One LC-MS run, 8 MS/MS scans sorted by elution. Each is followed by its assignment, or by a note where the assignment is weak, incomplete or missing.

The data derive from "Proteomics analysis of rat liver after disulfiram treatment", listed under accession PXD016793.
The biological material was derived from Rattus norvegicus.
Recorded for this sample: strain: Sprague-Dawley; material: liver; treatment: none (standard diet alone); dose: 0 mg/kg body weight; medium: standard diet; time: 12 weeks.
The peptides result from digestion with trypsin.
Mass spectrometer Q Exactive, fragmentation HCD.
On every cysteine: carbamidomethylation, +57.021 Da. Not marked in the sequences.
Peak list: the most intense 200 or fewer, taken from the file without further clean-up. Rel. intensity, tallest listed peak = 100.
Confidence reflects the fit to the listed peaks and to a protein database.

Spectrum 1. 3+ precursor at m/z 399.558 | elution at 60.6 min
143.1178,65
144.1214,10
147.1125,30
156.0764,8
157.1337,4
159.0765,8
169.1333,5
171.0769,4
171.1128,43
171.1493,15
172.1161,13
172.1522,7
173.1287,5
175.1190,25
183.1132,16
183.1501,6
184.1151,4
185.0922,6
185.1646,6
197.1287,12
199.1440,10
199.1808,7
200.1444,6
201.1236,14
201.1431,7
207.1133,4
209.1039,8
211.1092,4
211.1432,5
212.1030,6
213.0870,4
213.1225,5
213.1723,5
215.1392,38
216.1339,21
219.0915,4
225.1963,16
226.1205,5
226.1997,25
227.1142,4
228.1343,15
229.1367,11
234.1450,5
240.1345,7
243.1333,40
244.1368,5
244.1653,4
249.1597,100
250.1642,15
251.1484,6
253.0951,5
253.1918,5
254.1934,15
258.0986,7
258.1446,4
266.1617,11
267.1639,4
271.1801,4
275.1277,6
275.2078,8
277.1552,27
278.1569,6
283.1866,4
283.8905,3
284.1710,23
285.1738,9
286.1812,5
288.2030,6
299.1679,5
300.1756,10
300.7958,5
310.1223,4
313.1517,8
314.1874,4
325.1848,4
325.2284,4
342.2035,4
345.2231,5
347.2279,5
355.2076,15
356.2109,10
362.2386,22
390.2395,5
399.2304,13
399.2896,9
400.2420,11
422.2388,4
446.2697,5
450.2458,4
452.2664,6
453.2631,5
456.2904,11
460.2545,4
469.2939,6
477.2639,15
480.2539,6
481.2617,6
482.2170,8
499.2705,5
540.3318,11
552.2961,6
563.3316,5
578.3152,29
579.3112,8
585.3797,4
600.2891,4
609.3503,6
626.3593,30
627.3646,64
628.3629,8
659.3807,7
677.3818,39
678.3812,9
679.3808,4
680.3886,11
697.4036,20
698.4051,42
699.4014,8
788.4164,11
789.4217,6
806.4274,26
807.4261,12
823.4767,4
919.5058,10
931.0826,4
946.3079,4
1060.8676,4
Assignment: LYLEVTDSKK via the M+1 peak
Chance of being right: 0.99
Theoretical neutral mass: 1194.6496 Da | Backbone bonds with an ion: 8 of 9 | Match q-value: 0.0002 | Measured neutral mass: 1195.652 Da (M+1 peak) | Order taken from the database: L1-Y2
Marked peaks: 249.1597 a2+, 677.3818 y6+, 147.1125 y1+, 578.3152 y5+, 277.1552 b2+, 806.4274 y7+, 362.2386 y3+, 477.2639 y4+, 250.1642 a2+ iso1, 807.4261 y7+ iso1, 788.4164 y7-H2O+, 919.5058 y8+, 678.3812 y6+ iso1, 275.2078 y2+, 659.3807 y6-H2O+, 789.4217 y7-H2O+ iso1, 278.1569 b2+ iso1, 390.2395 b3+, 342.2035 int. LEV, 460.2545 y8++, 679.3808 y6+ iso2

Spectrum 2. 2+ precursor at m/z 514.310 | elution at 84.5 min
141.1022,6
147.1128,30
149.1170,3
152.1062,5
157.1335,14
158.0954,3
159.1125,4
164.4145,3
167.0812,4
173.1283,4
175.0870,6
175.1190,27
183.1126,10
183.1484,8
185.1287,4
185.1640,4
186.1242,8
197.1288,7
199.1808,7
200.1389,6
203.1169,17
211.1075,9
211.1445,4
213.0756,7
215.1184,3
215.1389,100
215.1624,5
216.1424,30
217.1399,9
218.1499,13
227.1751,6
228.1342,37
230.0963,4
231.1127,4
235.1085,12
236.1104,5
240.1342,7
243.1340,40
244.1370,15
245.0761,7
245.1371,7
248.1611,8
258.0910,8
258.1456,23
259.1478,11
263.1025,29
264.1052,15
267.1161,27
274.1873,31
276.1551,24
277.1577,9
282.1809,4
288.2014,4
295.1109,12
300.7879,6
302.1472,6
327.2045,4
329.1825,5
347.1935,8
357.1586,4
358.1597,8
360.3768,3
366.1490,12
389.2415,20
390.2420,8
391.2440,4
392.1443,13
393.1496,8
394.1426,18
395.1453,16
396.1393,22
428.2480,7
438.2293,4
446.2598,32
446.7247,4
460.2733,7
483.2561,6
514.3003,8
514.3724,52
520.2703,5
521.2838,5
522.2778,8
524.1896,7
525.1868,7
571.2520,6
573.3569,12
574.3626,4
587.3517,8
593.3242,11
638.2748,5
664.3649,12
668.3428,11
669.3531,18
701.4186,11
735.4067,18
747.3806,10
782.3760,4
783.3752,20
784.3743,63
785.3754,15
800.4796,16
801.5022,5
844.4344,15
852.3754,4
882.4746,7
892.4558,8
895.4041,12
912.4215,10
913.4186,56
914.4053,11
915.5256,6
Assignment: INVQLIEAK
Chance of being right: 0.90
Theoretical neutral mass: 1026.6073 Da | Backbone bonds with an ion: 7 of 8 | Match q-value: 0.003 | Measured neutral mass: 1026.605 Da | Order taken from the database: I1-N2
Marked peaks: 228.1342 b2+, 147.1128 y1+, 800.4796 y7+, 218.1499 y2+, 573.3569 y5+, 701.4186 y6+, 211.1075 b2-NH3+, 347.1935 y3+, 460.2733 y4+, 200.1389 a2+, 329.1825 y3-H2O+, 327.2045 b3+, 574.3626 y5+ iso1, 438.2293 b4-NH3+

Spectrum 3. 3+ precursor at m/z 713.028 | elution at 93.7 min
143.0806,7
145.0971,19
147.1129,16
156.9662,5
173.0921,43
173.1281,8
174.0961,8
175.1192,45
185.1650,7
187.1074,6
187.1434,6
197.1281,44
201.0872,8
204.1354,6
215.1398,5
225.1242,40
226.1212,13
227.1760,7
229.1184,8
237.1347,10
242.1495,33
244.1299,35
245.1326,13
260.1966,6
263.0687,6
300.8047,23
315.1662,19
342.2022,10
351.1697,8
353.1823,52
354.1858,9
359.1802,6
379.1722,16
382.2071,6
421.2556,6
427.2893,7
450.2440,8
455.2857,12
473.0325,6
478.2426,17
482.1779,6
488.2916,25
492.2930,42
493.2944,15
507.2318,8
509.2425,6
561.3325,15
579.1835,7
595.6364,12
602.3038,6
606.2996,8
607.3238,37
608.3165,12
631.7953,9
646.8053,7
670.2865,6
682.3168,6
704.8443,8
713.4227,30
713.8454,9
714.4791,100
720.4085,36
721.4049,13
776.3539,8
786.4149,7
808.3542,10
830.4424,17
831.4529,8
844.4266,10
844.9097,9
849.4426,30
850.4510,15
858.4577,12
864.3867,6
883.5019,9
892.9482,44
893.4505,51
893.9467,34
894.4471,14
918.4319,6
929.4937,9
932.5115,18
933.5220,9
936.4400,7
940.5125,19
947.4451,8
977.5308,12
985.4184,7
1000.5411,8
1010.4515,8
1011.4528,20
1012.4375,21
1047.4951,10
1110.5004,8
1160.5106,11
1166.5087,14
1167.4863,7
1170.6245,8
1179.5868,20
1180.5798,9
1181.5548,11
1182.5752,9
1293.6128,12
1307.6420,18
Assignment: (-18.01)-ELQPGSHVQSDKEIDAFVR
Chance of being right: 0.75
Measured neutral mass: 2136.062 Da
Marked peaks: 353.1823 b3+, 893.4505 y16++ iso1, 175.1192 y1+, 197.1281 a2+, 892.9482 y16++, 492.2930 y4+, 225.1242 b2+, 607.3238 y5+, 720.4085 y6+, 893.9467 y16++ iso2, 849.4426 y7+, 1179.5868 y10+, 315.1662 int. VQS, 1307.6420 y11+, 478.2426 int. PGSHV, 379.1722 int. PGSH, 850.4510 y7+ iso1, 493.2944 y4+ iso1, 894.4471 y16++ iso3, 595.6364 y16+++, 977.5308 y8+, 1160.5106 b11+, 844.4266 y15++, 1180.5798 y10+ iso1, 354.1858 b3+ iso1, 606.2996 int. PGSHVQ, 421.2556 y3+

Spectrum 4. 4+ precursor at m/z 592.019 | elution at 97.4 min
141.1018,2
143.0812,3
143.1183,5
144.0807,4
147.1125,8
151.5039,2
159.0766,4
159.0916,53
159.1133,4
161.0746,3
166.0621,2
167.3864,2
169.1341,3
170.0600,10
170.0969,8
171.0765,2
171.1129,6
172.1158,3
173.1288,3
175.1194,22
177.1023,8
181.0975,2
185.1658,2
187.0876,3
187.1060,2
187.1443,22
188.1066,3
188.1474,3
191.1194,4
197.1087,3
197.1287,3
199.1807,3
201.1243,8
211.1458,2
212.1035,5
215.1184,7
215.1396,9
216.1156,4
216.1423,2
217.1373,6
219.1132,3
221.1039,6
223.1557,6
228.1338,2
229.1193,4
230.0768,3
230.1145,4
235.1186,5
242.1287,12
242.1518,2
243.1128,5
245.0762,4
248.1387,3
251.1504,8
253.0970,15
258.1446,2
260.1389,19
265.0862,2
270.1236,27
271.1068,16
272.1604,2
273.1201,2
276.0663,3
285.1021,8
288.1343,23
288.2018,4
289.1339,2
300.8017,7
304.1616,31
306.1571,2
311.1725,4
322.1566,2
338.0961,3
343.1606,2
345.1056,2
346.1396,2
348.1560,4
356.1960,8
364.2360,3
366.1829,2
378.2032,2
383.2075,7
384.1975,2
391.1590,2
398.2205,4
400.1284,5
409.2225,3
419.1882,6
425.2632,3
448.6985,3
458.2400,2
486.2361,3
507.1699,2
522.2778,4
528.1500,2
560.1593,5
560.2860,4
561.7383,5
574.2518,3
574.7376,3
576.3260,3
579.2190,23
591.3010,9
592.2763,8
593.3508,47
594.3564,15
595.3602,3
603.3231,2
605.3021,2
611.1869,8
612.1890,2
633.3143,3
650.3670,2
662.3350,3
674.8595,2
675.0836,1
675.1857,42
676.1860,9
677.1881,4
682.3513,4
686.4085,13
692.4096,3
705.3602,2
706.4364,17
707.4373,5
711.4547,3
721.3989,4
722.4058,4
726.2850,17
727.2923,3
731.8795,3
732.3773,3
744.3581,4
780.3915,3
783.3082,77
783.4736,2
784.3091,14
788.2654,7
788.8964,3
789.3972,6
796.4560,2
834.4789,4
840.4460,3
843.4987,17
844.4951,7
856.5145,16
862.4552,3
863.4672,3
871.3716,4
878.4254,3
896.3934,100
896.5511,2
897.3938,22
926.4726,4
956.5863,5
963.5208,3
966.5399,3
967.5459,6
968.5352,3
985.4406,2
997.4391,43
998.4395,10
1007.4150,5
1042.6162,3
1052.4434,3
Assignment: M(+15.99)HDCDINDDEFLHLPAHLR via the M+1 peak
Chance of being right: 0.95
Theoretical neutral mass: 2363.0423 Da | Backbone bonds with an ion: 12 of 18 | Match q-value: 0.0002 | Measured neutral mass: 2364.047 Da (M+1 peak) | Order taken from the database: M1-H2, D8-F11, L14-A16
Marked peaks: 675.1857 b5+, 175.1194 y1+, 706.4364 y6+, 843.4987 y7+, 676.1860 b5+ iso1, 611.1869 b5-CH4SO+, 285.1021 b2+, 788.2654 b6+, 844.4951 y7+ iso1, 789.3972 y13++ iso1, 221.1039 b2-CH4SO+, 707.4373 y6+ iso1, 560.1593 b4+, 400.1284 b3+, 956.5863 y8+, 288.2018 y2+, 677.1881 b5+ iso2, 425.2632 y3+, 731.8795 y12++, 576.3260 y5-NH3+, 788.8964 y13++, 780.3915 y13-NH3++, 338.0961 b5++, 732.3773 y12++ iso1, 612.1890 b5-CH4SO+ iso1

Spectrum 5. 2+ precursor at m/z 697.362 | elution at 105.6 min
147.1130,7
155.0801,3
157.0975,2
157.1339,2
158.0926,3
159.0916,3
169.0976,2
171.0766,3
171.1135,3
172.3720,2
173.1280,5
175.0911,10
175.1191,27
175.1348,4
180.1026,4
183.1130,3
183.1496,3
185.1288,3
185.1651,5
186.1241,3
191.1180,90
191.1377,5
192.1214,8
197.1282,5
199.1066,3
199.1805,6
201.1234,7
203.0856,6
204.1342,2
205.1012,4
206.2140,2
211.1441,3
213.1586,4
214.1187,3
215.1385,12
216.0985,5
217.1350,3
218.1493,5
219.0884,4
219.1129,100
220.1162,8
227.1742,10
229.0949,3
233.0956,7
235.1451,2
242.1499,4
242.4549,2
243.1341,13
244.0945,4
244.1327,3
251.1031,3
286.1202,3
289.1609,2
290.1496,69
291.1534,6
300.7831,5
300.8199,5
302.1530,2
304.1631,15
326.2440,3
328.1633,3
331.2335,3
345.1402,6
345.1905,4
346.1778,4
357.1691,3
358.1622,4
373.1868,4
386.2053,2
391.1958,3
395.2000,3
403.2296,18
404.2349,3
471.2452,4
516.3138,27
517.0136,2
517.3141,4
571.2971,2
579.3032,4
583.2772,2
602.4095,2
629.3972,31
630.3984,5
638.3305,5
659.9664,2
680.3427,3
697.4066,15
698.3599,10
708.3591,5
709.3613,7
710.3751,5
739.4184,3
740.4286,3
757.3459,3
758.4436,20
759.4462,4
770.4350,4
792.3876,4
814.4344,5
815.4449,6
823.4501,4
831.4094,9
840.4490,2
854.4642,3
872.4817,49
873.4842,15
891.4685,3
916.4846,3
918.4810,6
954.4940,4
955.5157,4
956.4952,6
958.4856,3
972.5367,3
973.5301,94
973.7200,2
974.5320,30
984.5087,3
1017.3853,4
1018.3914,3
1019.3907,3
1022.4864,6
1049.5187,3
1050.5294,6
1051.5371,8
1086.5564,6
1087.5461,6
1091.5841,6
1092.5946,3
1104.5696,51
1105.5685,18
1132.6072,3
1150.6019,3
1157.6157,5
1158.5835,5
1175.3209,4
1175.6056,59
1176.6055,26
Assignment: AFAMTNQ(+0.98)ILVER
Chance of being right: 0.95
Theoretical neutral mass: 1392.7071 Da | Backbone bonds with an ion: 10 of 11 | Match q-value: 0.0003 | Measured neutral mass: 1392.709 Da | Order taken from the database: A1-F2
Marked peaks: 219.1129 b2+, 973.5301 y8+, 191.1180 a2+, 290.1496 b3+, 1175.6056 y10+, 1104.5696 y9+, 872.4817 y7+, 629.3972 y5+, 974.5320 y8+ iso1, 516.3138 y4+, 175.1191 y1+, 1176.6055 y10+ iso1, 758.4436 y6+, 403.2296 y3+, 1105.5685 y9+ iso1, 304.1631 y2+, 873.4842 y7+ iso1, 243.1341 int. Q(+0.98)I, 215.1385 int. Q(+0.98)I-CO, 227.1742 int. IL, 175.0911 int. AM-CO, 220.1162 b2+ iso1, 192.1214 a2+ iso1, 233.0956 int. MT, 956.4952 y8-NH3+, 291.1534 b3+ iso1, 199.1805 int. IL-CO, 203.0856 int. AM, 1087.5461 y9-NH3+, 1086.5564 y9-H2O+, 345.1402 int. TNQ(+0.98), 630.3984 y5+ iso1, 185.1651 int. LV-CO, 1158.5835 y10-NH3+, 216.0985 int. TN, 517.3141 y4+ iso1, 205.1012 int. MT-CO, 213.1586 int. LV, 955.5157 y8-H2O+, 244.0945 int. NQ(+0.98), 579.3032 y10-H2O++, 759.4462 y6+ iso1, 740.4286 y6-H2O+, 404.2349 y3+ iso1, 854.4642 y7-H2O+, 326.2440 int. ILV, 158.0926 y1-NH3+, 386.2053 y3-NH3+

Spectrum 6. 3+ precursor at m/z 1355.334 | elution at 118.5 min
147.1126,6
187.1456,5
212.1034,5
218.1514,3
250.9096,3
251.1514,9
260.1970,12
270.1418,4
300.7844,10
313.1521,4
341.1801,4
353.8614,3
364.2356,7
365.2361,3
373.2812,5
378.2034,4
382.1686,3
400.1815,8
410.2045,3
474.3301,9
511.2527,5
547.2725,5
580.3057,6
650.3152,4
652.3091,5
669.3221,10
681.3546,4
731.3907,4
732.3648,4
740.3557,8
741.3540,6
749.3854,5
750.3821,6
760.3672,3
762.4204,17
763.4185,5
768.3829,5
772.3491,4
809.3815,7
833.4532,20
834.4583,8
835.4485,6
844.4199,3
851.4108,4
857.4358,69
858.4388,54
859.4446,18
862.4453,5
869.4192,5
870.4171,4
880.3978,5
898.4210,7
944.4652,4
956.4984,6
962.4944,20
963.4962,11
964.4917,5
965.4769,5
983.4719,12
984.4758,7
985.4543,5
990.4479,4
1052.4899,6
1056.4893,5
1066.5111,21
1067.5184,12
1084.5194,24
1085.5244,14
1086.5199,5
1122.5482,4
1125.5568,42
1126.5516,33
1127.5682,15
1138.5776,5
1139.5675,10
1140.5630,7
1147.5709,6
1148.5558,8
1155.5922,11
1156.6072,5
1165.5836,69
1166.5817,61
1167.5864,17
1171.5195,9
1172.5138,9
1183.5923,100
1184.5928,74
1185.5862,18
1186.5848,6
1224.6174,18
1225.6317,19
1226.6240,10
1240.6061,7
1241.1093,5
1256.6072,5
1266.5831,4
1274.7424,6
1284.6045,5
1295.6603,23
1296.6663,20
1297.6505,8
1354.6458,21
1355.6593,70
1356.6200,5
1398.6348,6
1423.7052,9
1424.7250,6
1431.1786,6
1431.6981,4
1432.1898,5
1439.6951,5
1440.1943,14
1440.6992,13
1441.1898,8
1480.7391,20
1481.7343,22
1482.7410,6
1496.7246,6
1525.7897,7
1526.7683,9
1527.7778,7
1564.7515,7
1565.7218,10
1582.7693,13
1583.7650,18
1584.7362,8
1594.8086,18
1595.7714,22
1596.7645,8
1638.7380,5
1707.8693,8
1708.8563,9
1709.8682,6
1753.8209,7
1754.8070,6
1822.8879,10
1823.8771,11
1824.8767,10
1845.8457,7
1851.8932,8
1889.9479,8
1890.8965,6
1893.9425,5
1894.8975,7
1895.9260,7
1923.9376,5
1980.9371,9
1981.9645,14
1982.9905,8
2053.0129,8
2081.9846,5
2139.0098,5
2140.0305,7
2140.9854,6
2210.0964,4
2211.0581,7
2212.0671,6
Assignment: IHISETSTNTVPNTSPTAASASADLNGQAVYEACQTILK via the M+3 peak
Chance of being right: 0.45
Alternatives: IHISETSTNTVPNTSPTAASASADLN(+0.98)GQAVYEACQTILK via the M+2 peak [0.40]; IHISETSTNTVPN(+0.98)TSPTAASASADLNGQAVYEACQTILK via the M+2 peak [0.10]
A deamidated peptide is hard to tell from a heavier isotope of the unmodified one.
Measured neutral mass: 4062.980 Da (M+3 peak)
Marked peaks under the best match: 1183.5923 b11+, 1184.5928 b11+ iso1, 1165.5836 b11-H2O+, 1166.5817 b11-H2O+ iso1, 1125.5568 y9+, 1126.5516 y9+ iso1, 1084.5194 b10+, 1295.6603 y11+, 1481.7343 y13+ iso1, 1066.5111 b10-H2O+, 1480.7391 y13+, 962.4944 y8+, 833.4532 y7+, 1296.6663 y11+ iso1, 1594.8086 y14+, 1583.7650 b15+ iso1, 1224.6174 y10+, 1185.5862 b11+ iso2, 1167.5864 b11-H2O+ iso2, 762.4204 y6+, 1440.1943 y28++ iso1, 1085.5244 b10+ iso1, 1440.6992 y28++ iso2, 1582.7693 b15+, 1067.5184 b10-H2O+ iso1, 260.1970 y2+, 983.4719 b9+, 1823.8771 y16+ iso1, 1155.5922 a11+, 963.4962 y8+ iso1, 1822.8879 y16+, 1824.8767 y16+ iso2, 1565.7218 b15-NH3+, 1980.9371 y18+, 1423.7052 y12+, 251.1514 b2+, 474.3301 y4+, 1441.1898 y28++ iso3, 1851.8932 b18+, 1707.8693 y15+, 400.1815 int. PNTS, 834.4583 y7+ iso1, 364.2356 b3+, 2140.0305 y20+ iso1, 1564.7515 b15-H2O+, 984.4758 b9+ iso1, 1482.7410 y13+ iso2, 1186.5848 b11+ iso3, 1431.1786 y28-NH3++, 580.3057 b5+, 147.1126 y1+, 750.3821 b7-H2O+, 768.3829 b7+, 373.2812 y3+, 964.4917 y8+ iso2, 1893.9425 y17+, 187.1456 y3++, 763.4185 y6+ iso1, 2139.0098 y20+, 965.4769 b9-H2O+, 1086.5199 b10+ iso2, 869.4192 b8+, 212.1034 int. PN, 1439.6951 y28++, 313.1521 int. PNT, 851.4108 b8-H2O+, 270.1418 int. PTA, 2210.0964 y21+, 732.3648 y13-NH3++, 681.3546 b6+, 341.1801 b6++, 870.4171 b8+ iso1, 365.2361 b3+ iso1

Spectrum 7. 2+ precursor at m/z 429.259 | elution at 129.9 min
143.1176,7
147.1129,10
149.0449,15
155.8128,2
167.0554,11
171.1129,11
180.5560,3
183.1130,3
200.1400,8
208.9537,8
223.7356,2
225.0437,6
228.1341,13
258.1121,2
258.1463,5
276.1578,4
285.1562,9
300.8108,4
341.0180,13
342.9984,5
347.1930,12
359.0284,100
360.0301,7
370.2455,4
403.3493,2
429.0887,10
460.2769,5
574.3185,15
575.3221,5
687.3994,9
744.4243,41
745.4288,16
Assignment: LGINIAEK
Chance of being right: 0.99
Theoretical neutral mass: 856.5018 Da | Backbone bonds with an ion: 7 of 7 | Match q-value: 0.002 | Measured neutral mass: 856.503 Da | Order taken from the database: none
Marked peaks: 744.4243 y7+, 745.4288 y7+ iso1, 574.3185 y5+, 347.1930 y3+, 171.1129 b2+, 147.1129 y1+, 285.1562 int. GIN, 687.3994 y6+, 143.1176 a2+, 460.2769 y4+, 575.3221 y5+ iso1, 258.1463 y2-H2O+, 276.1578 y2+

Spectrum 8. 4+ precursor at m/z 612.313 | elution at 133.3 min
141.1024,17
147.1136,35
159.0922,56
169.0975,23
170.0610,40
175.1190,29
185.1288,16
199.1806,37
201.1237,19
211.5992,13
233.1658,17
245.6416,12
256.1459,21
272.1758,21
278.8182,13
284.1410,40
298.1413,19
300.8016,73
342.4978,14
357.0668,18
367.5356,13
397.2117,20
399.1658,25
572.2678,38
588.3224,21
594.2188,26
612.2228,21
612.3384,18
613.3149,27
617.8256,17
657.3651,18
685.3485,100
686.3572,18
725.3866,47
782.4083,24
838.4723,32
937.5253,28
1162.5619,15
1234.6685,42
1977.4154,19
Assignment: KENAEIPWDQPAEVLHNWIR via the M+1 peak
Chance of being right: 0.85
Theoretical neutral mass: 2444.2237 Da | Backbone bonds with an ion: 9 of 19 | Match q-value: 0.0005 | Measured neutral mass: 2445.223 Da (M+1 peak) | Order taken from the database: K1-E5, W8-Q10, P11-E13, N17-I19
Marked peaks: 685.3485 b6+, 159.0922 imm. W, 725.3866 y5+, 1234.6685 y10+, 284.1410 int. PW, 572.2678 b5+, 838.4723 y6+, 175.1190 y1+, 937.5253 y7+, 399.1658 int. PWD, 782.4083 b7+, 169.0975 int. PA, 588.3224 y4+, 256.1459 int. PW-CO, 397.2117 int. PAEV, 298.1413 int. PAE, 686.3572 b6+ iso1, 141.1024 int. PA-CO